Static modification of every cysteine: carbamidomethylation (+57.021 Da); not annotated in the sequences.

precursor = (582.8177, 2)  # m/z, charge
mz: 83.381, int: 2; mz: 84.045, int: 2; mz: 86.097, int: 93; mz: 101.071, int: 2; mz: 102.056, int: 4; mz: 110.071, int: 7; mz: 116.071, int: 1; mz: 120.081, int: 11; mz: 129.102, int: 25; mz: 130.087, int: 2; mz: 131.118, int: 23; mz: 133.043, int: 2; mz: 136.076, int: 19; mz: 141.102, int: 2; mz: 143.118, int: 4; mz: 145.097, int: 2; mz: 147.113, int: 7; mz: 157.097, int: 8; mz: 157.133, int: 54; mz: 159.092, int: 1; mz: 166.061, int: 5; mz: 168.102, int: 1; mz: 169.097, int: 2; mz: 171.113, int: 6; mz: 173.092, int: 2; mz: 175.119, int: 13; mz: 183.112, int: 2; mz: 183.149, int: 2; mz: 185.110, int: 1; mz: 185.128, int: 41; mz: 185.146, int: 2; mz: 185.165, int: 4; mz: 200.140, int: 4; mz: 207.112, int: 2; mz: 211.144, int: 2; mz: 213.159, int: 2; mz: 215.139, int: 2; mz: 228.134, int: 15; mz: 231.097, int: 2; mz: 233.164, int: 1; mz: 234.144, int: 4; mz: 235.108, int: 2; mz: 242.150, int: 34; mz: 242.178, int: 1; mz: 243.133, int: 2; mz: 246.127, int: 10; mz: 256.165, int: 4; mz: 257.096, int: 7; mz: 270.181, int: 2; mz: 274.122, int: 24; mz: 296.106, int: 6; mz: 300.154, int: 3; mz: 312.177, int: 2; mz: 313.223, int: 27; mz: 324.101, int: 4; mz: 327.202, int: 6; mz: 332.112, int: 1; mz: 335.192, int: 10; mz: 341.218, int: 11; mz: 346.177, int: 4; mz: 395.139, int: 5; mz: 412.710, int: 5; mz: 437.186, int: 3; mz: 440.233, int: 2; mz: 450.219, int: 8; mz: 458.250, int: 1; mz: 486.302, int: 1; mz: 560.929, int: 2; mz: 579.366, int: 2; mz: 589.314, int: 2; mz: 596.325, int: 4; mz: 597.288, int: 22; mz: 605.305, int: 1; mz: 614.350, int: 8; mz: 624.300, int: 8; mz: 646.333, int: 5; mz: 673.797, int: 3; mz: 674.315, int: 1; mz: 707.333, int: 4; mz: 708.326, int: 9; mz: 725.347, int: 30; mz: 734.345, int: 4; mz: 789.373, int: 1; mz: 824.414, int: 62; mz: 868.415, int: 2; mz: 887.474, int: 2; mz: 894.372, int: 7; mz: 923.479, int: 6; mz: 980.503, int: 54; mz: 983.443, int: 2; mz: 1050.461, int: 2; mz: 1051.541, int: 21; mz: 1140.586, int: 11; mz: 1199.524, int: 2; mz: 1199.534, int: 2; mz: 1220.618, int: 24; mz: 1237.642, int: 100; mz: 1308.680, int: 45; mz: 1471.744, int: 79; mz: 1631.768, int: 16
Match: LAGVVQFDTSK
Est. probability: 99%
Modifications: none
Formula: C52H85N13O17
Monoisotopic mass: 1163.6186 Da
Mass error: +1.9 ppm
Matched intensity: 52%
Bond coverage: 10 of 10
Order taken from the database: none
Marked peaks:
imm Q-NH3: 84.045
imm L/I: 86.097
imm Q: 101.071
imm F: 120.081
y1-H2O: 129.102
y1-NH3: 130.087
y1: 147.113
internal-GV: 157.097
a2: 157.133
b2: 185.128
internal-VQ-CO: 200.140
internal-VQ: 228.134
y2: 234.144
b3: 242.150
internal-GVV: 256.165
a4: 313.223
internal-VVQ: 327.202
y3: 335.192
b4: 341.218
y7^2+: 412.710
y4: 450.219
y5: 597.288
y6-H2O: 707.333
y6-NH3: 708.326
y6: 725.347
y7: 824.414
y8: 923.479
y9: 980.503
y10: 1051.541

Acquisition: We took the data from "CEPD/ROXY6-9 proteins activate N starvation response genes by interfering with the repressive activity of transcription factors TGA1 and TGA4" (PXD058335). Species: Arabidopsis thaliana. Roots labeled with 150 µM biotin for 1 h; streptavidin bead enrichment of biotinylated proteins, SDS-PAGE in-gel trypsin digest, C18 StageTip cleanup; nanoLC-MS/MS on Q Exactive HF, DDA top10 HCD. Sample details: strain: Col-0; material: root; treatment: biotin 150 µM, 1 h; extract: streptavidin pull-down of biotinylated proteins. The digest was prepared with trypsin. Acquisition instrument: Q Exactive HF. Fragment peaks have been charge-reduced to 1+ wherever their charge could be determined.